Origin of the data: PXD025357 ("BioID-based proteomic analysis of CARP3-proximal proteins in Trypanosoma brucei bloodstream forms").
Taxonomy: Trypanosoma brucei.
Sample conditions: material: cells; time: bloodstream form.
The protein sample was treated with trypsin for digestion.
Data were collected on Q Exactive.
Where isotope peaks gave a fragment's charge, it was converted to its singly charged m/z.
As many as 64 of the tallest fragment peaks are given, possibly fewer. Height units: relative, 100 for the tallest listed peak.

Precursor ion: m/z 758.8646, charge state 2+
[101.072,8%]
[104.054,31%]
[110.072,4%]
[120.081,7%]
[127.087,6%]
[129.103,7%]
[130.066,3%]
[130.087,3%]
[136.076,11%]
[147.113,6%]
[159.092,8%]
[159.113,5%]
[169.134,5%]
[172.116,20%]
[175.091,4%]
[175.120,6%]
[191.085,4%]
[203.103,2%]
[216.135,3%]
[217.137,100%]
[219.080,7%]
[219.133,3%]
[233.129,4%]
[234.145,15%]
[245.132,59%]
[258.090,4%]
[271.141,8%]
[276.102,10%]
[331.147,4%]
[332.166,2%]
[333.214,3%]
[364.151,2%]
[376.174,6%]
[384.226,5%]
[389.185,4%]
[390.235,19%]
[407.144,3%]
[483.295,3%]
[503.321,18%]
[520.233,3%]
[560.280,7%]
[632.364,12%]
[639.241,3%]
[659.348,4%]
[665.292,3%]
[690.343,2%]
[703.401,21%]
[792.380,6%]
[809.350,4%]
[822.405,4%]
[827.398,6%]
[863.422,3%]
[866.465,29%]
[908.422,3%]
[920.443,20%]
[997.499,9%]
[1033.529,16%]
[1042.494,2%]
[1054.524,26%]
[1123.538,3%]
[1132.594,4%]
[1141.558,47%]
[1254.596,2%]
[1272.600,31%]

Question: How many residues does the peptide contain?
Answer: Length: 14 residues.

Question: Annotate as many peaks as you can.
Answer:
147.113 y(1)
234.145 y(2)
333.214 y(3)
390.235 y(4)
503.321 y(5)
632.364 y(6)
703.401 y(7)
866.465 y(8)
997.499 y(9)
1054.524 y(10)
1141.558 y(11)
1272.600 y(12)
245.132 b(2)
376.174 b(3)
520.233 b(5)
129.103 y(1)-H2O
130.087 y(1)-NH3
216.135 y(2)-H2O
1123.538 y(11)-H2O
1254.596 y(12)-H2O
217.137 a(2)
191.085 internal MS-CO
219.080 internal MS
258.090 internal MSG-H2O
276.102 internal MSG
332.166 internal LMS
364.151 internal YAE
389.185 internal LMSG
407.144 internal MSGM
104.054 imm. M
136.076 imm. Y

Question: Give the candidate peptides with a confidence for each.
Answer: MLMSGMYAELGVSK
Reliability: almost certain